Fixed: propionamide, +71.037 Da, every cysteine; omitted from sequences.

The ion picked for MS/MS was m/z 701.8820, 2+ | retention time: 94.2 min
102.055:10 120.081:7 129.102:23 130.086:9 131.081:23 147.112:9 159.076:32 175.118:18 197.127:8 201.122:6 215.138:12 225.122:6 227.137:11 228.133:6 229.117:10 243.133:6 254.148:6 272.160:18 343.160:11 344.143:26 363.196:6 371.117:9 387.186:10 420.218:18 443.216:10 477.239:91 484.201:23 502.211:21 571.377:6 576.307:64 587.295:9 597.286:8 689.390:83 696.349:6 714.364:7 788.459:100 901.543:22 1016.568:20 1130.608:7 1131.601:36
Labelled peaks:
mz,ion
175.118,y1
363.196,y3
420.218,y4
477.239,y5
576.307,y6
689.390,y7
788.459,y8
901.543,y9
1016.568,y10
1131.601,y11
159.076,b2
272.160,b3
387.186,b4
502.211,b5
714.364,b7
254.148,b3-18
484.201,b5-18
597.286,b6-18
696.349,b7-18
131.081,a2
201.122,internal IN[Deamidated]-28
229.117,internal IN[Deamidated]
344.143,internal IN[Deamidated]D
Putative IDs: {"SAIN[Deamidated]DIVLVGGSTR": 0.99}
Mods: deamidation on N4
Formula: C59H103N17O22
Theoretical neutral mass: 1401.7464 Da
Mass error: +2.2 ppm
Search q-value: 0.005
Source protein: Heat shock 70 kDa protein cognate 4 (A0A8R2A6W2)
Location: 330-343
Organism: Acyrthosiphon pisum
Observed mass: 1401.749 Da

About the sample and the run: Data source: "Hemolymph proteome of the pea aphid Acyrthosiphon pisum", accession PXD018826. The sample was obtained from Acyrthosiphon pisum. Recorded for this sample: strain: LL01; material: hemolymph; extract: hemolymph supernatant, 2D gel spot, trypsin digest; fraction: 2D gel spot 7. Digestion: trypsin. The experiment used Q Exactive as its mass spectrometer.